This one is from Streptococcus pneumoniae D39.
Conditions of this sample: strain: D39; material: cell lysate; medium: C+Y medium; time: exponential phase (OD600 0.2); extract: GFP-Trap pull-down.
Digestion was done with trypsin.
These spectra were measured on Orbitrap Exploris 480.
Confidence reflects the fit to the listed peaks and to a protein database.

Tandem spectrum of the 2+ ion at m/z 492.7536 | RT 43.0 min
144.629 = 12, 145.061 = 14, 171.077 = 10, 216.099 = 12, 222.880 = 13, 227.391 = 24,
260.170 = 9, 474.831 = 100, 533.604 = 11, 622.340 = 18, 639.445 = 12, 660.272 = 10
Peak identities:
y6+ 622.34
b2+ +SG 145.06
b3+ +A 216.10
Possible identities:
  SGAFSSTVTK (confidence 90%)
Mods: none; Molecular formula: C42H69N11O16; Precursor error: +0.3 ppm; Intensity explained: 18%; Backbone bonds with an ion: 3 of 9; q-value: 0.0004; Source protein: Helicase (SPD_0490, A0A0H2ZMK3); Residues: 18-27; Organism: Streptococcus pneumoniae; Observed mass: 983.493 Da; Order taken from the database: S1-G2, S5-K10